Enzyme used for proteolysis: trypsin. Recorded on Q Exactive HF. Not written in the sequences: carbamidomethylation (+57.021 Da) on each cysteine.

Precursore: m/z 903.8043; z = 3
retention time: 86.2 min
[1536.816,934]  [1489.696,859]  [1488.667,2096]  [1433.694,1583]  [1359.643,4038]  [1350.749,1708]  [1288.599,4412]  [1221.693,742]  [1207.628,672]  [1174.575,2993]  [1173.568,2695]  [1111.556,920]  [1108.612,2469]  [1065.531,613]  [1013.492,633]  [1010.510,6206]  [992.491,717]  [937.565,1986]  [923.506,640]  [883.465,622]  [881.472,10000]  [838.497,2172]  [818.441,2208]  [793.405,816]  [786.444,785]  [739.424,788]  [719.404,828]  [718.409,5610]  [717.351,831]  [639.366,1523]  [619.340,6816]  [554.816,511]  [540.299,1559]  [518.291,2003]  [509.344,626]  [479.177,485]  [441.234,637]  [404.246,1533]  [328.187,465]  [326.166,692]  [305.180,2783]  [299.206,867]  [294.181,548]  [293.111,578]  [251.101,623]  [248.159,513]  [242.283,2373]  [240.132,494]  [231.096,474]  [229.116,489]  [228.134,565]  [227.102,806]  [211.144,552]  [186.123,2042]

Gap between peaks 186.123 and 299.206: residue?
The residue matching the gap of 113.083 is leucine or isoleucine (L/I), residue mass 113.084.

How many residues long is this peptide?
25 residues long.

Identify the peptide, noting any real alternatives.
GKLPLTEVVGNLEADYEYVTNVGTK, 99%

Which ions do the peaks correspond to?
{"186.123": "b2", "211.144": "internal LP", "228.134": "internal NL", "229.116": "internal EV", "231.096": "internal TE", "248.159": "y2", "293.111": "internal YE", "299.206": "b3", "305.180": "y3", "328.187": "internal EVV", "404.246": "y4", "441.234": "y8++", "479.177": "internal EADY", "509.344": "b5", "518.291": "y5", "540.299": "internal PLTEV", "554.816": "b11++", "619.340": "y6", "639.366": "internal PLTEVV", "718.409": "y7", "739.424": "b7", "838.497": "b8", "881.472": "y8", "937.565": "b9", "992.491": "y9-H2O", "1010.510": "y9", "1108.612": "b11", "1173.568": "y10", "1174.575": "y10 iso1", "1221.693": "b12", "1288.599": "y11", "1350.749": "b13", "1359.643": "y12", "1488.667": "y13", "1536.816": "b15"}

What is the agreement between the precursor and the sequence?
We calculate m/z 903.8042, so the error is +0.1 ppm.

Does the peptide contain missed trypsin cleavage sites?
1, C-terminal to K2.